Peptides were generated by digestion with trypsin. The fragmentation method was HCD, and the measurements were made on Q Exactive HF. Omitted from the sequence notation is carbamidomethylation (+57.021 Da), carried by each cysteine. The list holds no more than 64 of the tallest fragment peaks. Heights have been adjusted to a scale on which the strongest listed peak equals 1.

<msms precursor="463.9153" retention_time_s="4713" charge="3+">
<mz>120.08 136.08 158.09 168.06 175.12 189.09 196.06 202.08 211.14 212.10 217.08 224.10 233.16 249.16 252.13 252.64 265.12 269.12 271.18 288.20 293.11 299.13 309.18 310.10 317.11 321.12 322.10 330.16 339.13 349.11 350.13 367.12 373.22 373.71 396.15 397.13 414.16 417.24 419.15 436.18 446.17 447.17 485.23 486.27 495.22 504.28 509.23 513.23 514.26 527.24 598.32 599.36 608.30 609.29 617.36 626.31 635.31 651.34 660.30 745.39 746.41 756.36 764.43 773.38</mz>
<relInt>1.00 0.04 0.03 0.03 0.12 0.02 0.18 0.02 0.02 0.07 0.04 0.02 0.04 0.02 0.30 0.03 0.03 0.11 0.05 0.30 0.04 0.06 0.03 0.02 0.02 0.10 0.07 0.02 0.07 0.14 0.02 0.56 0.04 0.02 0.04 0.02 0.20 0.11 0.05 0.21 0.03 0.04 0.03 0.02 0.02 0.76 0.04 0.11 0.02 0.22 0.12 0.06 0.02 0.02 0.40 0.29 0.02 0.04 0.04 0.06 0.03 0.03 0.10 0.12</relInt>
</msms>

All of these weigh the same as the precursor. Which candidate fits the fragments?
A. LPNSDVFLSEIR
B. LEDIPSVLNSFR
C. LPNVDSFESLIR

A - LPNSDVFLSEIR.

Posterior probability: 0.99
Identified fragments:
120.08 F immonium
158.09 y1-NH3+
175.12 y1+
189.09 int(SE-CO)
202.08 int(NS)
211.14 b2+
212.10 int(PN)
217.08 int(SE)
252.64 y4++
271.18 y2-NH3+
288.20 y2+
299.13 int(PNS)
309.18 y5++
317.11 int(NSD)
330.16 int(LSE)
373.71 y6-H2O++
414.16 int(PNSD)
417.24 y3+
486.27 y4-H2O+
504.28 y4+
509.23 b5-H2O+
513.23 int(PNSDV)
527.24 b5+
598.32 a6+
599.36 y5-H2O+
608.30 b6-H2O+
609.29 b6-NH3+
617.36 y5+
626.31 b6+
660.30 int(PNSDVF)
745.39 a7+
746.41 y6-H2O+
756.36 b7-NH3+
764.43 y6+
773.38 b7+